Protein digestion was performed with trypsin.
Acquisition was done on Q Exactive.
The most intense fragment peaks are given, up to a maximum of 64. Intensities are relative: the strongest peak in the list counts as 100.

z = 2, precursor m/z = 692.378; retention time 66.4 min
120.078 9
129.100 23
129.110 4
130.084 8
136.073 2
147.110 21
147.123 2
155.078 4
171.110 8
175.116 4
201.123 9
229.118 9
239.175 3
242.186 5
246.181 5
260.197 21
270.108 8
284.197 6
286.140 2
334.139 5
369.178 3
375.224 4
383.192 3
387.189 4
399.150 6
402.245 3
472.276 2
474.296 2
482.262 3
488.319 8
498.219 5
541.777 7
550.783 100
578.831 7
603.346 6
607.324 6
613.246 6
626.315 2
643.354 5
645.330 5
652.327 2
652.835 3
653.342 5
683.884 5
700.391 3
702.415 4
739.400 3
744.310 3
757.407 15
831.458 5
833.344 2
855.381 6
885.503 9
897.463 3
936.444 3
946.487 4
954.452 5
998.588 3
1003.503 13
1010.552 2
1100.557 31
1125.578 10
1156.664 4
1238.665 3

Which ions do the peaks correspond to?
550.78	y10²⁺
1100.56	y10
1003.50	y9
270.11	int PGD
488.32	y4
541.78	y10-H2O²⁺
284.20	b3
603.35	y5
607.32	y11²⁺
613.25	int PGDEVD
399.15	int PGDE
246.18	y2
831.46	y7
498.22	int PGDEV
702.42	y6
946.49	y8
383.19	int LPGD

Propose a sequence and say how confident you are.
LGLPGDEVDNKVK
Match confidence: 99%
Lower-ranked matches: nothing close
Probable second peptide in the scan: VEGTLKGPEVDLK (2+, m/z 692.89): b2 229.12, y2 260.20, b3 286.14, y3 375.22, b4 387.19, y6 700.39, y7 757.41, y8 885.50, y9 998.59, b10 1010.55, b11 1125.58, y11 1156.66, b12 1238.67